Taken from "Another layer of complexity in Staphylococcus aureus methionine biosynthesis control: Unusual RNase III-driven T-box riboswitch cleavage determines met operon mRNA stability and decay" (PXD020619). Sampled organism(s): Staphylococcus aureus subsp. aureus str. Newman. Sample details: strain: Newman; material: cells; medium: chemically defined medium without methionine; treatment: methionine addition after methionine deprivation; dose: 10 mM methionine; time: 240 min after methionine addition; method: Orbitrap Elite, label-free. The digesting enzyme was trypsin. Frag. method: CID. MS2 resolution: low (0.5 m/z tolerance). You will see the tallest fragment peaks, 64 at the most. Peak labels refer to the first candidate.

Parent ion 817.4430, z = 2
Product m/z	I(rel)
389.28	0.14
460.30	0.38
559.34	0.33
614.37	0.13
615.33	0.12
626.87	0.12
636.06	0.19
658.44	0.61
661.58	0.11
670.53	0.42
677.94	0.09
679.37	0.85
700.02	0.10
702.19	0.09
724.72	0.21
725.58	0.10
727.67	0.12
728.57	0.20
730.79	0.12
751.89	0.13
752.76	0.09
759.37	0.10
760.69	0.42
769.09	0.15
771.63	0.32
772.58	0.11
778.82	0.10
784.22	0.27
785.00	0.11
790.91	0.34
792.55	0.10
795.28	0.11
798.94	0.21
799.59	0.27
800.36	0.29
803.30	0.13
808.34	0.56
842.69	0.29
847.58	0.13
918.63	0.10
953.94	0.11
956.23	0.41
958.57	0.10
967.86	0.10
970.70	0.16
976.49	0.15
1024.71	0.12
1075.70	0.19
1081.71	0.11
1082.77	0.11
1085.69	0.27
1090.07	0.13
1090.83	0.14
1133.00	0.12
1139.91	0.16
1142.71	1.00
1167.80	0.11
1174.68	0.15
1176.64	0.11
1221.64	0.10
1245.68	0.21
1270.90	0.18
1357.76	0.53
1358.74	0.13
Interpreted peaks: 1142.71 is y11, 679.37 is y13 2+, 658.44 is y6, 808.34 is p-H2O 2+, 1357.76 is y13, 460.30 is y4, 559.34 is y5, 771.63 is y7, 842.69 is y8, 1085.69 is y10, 1245.68 is b12, 636.06 is y12 2+, 1075.70 is b10, 1270.90 is y12, 970.70 is y9, 976.49 is b9, 1174.68 is b11, 389.28 is y3, 772.58 is y7 isotope, 792.55 is b7, 958.57 is b9-H2O
Putative peptide: IYSQGDQAIVVAIEK 99%
Calculated mass: 1632.8723 Da
Error: -0.5 ppm
Matched intensity: 50%
Bond coverage: 11 of 14
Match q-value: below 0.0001
From protein: Uncharacterized protein (NWMN_0685, A0A0H3K7J3)
Organism: Staphylococcus aureus
Residues the ladder does not order: I1-Y2, I13-K15